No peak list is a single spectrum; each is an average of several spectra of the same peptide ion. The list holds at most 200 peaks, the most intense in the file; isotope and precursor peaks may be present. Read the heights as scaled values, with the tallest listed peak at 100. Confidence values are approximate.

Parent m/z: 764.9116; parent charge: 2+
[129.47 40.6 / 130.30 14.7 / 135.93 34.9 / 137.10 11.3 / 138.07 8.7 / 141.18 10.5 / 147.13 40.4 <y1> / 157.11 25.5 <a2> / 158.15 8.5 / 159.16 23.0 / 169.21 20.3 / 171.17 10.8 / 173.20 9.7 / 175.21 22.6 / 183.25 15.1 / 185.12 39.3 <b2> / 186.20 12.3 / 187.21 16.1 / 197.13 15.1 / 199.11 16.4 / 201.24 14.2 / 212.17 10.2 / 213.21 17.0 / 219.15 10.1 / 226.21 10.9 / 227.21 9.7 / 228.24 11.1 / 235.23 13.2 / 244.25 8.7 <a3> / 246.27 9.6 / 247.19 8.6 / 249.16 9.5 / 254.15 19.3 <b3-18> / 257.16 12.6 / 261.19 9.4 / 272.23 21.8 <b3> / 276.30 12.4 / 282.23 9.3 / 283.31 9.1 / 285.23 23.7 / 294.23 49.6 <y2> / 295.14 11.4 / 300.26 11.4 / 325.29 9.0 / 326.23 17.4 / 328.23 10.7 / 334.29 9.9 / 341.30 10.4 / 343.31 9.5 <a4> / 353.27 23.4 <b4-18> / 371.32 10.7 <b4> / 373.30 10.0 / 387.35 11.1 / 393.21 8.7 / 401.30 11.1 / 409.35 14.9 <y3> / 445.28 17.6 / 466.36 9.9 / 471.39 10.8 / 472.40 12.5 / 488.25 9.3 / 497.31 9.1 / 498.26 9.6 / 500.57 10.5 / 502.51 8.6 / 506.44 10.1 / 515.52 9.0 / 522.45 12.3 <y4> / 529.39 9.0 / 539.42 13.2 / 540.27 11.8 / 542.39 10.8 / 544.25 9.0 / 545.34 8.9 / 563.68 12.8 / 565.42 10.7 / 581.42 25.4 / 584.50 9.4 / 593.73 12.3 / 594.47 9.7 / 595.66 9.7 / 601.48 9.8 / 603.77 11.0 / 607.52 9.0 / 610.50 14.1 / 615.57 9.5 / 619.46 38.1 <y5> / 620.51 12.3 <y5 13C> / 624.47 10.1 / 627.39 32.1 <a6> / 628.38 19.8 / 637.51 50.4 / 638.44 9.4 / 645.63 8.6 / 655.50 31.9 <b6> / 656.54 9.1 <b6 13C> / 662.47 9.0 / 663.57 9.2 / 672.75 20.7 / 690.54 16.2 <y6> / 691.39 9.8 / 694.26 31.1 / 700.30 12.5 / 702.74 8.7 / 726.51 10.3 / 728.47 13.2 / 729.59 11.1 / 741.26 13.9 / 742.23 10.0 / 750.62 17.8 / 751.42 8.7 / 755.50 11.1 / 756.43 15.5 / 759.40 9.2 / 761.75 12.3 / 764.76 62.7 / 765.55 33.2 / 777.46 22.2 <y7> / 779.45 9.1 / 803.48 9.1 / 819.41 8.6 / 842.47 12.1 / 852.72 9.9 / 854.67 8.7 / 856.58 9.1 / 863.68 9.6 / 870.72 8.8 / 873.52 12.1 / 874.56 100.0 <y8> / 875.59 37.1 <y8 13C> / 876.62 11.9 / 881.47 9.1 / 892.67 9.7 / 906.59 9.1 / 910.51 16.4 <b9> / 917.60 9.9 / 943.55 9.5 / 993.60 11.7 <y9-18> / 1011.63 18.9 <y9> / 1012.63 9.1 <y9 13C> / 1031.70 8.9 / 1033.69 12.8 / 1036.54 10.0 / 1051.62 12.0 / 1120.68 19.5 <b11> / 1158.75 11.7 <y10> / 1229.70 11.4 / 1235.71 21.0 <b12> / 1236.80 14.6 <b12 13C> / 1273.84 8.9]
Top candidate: ALSVFHPSAPIDFK
Confidence: 99%
Alternative assignments: none
Theoretical neutral mass: 1527.8086 Da
Backbone bonds with an ion: 12 of 13
Order not shown by the fragments: A1-L2

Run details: Origin (species): Zea mays. Fragmentation: HCD. Low-resolution MS/MS; allow 0.5 m/z on fragment masses.